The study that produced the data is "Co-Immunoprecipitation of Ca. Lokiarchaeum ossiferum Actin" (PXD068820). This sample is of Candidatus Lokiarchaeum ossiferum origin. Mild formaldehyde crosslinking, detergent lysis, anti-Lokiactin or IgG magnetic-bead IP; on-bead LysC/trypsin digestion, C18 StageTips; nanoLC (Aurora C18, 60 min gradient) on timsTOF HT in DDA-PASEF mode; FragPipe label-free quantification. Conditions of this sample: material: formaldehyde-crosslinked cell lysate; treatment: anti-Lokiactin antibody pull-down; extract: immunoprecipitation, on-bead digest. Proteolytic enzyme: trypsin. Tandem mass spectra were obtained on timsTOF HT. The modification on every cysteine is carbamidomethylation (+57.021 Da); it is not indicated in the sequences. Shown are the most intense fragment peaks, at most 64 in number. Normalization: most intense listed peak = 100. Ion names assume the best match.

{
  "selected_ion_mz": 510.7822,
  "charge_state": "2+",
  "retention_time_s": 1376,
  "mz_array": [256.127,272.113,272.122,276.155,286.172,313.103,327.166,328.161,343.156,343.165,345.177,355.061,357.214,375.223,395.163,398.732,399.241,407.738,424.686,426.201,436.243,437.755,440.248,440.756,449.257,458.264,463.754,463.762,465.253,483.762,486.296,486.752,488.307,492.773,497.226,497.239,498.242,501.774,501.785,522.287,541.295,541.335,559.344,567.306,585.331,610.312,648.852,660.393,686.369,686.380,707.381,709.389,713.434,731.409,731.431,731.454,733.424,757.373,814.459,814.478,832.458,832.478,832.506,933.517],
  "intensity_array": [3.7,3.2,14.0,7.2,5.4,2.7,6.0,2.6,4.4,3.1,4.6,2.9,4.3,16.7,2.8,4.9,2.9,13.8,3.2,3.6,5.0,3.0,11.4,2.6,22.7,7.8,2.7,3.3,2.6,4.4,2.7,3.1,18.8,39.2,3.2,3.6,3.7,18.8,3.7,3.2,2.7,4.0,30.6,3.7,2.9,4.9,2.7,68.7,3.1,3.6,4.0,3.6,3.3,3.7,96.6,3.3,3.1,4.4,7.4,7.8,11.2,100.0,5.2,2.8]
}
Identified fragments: b3-H2O at 272.122 | y2 at 276.155 | b4-H2O at 343.165 | internal TATA at 345.177 | y3-H2O at 357.214 | y3 at 375.223 | y8-H2O++ at 407.738 | y9-H2O++ at 458.264 | y4 at 488.307 | parent-H2O++ at 501.774 | y5-H2O at 541.335 | y5 at 559.344 | y6 at 660.393 | y7 at 731.431 | y8-H2O at 814.459 | y8 at 832.478 | y9 at 933.517
Assignment: STTATAIVEK (confidence 0.99)
Molecular formula: C43H77N11O17 | Monoisotopic mass: 1019.5499 Da | Source protein: Pyruvoyl-dependent arginine decarboxylase (pdaD, A0ABY6HQK8) | Location: 156-165 | Protein's organism: Candidatus Lokiarchaeum | Precursor neutral mass: 1019.550 Da | Order not fixed by the main ion series: E9-K10